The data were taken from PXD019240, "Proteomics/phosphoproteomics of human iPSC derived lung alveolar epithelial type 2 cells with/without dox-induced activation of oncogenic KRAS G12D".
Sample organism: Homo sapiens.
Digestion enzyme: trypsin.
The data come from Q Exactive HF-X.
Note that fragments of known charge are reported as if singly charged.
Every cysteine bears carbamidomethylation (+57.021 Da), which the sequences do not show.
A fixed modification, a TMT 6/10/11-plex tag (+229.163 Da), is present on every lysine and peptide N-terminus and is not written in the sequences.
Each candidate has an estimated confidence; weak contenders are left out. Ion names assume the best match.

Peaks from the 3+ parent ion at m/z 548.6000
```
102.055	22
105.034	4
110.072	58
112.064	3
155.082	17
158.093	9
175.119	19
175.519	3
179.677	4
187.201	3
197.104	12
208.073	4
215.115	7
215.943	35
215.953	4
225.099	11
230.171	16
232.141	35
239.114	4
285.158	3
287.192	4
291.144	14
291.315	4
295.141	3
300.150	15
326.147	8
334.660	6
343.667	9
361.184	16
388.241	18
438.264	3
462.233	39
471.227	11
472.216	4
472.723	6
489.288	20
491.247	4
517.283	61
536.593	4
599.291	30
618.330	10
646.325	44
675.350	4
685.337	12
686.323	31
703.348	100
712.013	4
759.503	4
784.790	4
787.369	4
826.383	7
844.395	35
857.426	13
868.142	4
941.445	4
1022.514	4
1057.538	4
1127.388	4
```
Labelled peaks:
175.119,y1 +R
232.141,y2 +G
361.184,y3 +E
462.233,y4 +T
599.291,y5 +H
300.150,y5 2+
686.323,y6 +S
343.667,y6 2+
787.369,y7 +T
844.395,y8 +G
941.445,y9 +P
471.227,y9 2+
287.192,b1 +G
388.241,b2 +T
517.283,b3 +E
646.325,b4 +E
703.348,b5 +G
857.426,b7 +PG
158.093,y1-NH3
215.115,y2-NH3
291.144,y5-H2O 2+
334.660,y6-H2O 2+
826.383,y8-H2O
685.337,b5-H2O
489.288,a3
618.330,a4
675.350,a5
155.082,int GP
197.104,int SH-CO
225.099,int SH
239.114,int HT
326.147,int TSH
102.055,immonium E
110.072,immonium H
230.171,intact tag
Possible peptides:
- GTEEGPGTSHTEGR - 99%
Modified residues: only the fixed ones
Formula: C63[13C]4H107N20[15N]O27
Precursor error: +1.9 ppm
Explained intensity: 86%
Backbone bonds with an ion: 13 of 13
Species: Homo sapiens
Measured neutral mass: 1642.778 Da